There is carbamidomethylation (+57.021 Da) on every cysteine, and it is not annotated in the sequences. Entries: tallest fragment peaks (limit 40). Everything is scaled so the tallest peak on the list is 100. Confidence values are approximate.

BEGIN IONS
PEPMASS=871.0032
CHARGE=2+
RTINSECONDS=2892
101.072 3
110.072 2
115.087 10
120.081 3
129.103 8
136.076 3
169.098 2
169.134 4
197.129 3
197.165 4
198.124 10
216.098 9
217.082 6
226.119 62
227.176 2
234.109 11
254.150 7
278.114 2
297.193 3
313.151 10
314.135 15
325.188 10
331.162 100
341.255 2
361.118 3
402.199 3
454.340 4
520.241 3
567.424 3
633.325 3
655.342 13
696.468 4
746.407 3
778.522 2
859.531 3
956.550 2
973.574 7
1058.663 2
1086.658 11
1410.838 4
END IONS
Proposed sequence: KVLILEYNIPVGAPQS
Estimated probability: 99%
Mods: none; Calculated mass: 1739.9822 Da; Mass error: +5.6 ppm; Explained intensity: 88%; Bonds covered: 10 of 15; Organism: Macrostomum lignano; Observed mass: 1739.992 Da; Order taken from the database: K1-L3, P10-G12, Q15-S16
Ions assigned:
  101.072 immonium Q
  136.076 immonium Y
  169.098 AP internal
  169.134 PV-CO internal
  197.129 PV internal
  198.124 PQ-CO internal
  216.098 y2-H2O
  217.082 y2-NH3
  226.119 PQ internal
  227.176 LI internal
  234.109 y2
  254.150 PVG internal
  278.114 YN internal
  313.151 y3-H2O
  314.135 y3-NH3
  325.188 NIP internal
  331.162 y3
  341.255 b3
  402.199 y4
  454.340 b4
  520.241 LEYN internal
  567.424 b5
  655.342 y7
  696.468 b6
  859.531 b7
  956.550 b8-NH3
  973.574 b8
  1058.663 a9
  1086.658 b9
  1410.838 b13

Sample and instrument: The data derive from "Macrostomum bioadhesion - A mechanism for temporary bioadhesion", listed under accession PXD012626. Organism: Macrostomum lignano. Conditions of this sample: strain: DV1; material: tail tissue; extract: deglycosylated. Proteins were subjected to digestion with Lys-N. How were the spectra acquired? On Q Exactive, using HCD.